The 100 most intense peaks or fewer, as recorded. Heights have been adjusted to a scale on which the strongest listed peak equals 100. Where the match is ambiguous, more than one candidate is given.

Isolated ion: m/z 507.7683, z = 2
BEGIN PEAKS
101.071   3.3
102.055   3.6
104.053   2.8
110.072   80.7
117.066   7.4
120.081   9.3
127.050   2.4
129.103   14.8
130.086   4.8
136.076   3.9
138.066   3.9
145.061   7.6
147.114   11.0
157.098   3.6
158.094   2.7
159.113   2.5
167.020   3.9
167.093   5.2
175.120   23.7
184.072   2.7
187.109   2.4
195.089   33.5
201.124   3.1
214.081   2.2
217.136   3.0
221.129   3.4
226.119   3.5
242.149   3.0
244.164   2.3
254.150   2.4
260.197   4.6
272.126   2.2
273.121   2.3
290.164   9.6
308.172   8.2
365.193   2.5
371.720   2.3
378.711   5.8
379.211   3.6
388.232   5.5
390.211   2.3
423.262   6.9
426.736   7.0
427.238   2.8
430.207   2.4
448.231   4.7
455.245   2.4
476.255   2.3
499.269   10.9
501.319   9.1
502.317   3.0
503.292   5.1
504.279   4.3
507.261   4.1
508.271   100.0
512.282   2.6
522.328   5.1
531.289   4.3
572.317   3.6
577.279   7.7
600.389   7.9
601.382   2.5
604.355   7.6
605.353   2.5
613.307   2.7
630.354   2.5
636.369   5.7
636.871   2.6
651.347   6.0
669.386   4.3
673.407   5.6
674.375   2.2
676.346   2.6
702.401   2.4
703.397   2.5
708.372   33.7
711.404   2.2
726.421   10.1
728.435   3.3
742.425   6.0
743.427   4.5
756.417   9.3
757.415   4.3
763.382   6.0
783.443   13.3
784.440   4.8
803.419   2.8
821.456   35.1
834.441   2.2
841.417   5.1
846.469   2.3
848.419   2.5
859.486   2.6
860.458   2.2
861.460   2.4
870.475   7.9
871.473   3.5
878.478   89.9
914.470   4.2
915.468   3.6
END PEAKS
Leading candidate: GSSGGFVYIK
Confidence: firm, 99%
Lower-ranked matches: none
Modified residues: none; Chemical formula: C47H71N11O14; Theoretical neutral mass: 1013.5182 Da; Source protein: glutamate formimidoyltransferase (DEACI_0871, A0A8S0W6X4); Protein positions: 229-238; Residues whose order the peaks leave open: G1-S2, G5-F6
Marked peaks: 117.066: a2, 120.081: imm. F, 127.050: b2-H2O, 129.103: y1-H2O, 130.086: y1-NH3, 136.076: imm. Y, 145.061: b2, 147.114: y1, 214.081: b3-H2O, 260.197: y2, 423.262: y3, 426.736: y8-H2O++, 427.238: y8-H2O++ M+1, 522.328: y4, 726.421: y6, 783.443: y7, 784.440: y7 M+1, 870.475: y8, 871.473: y8 M+1

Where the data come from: The sample was prepared from Acididesulfobacillus acetoxydans. Enzyme: trypsin. Setup: Orbitrap Exploris 480, HCD.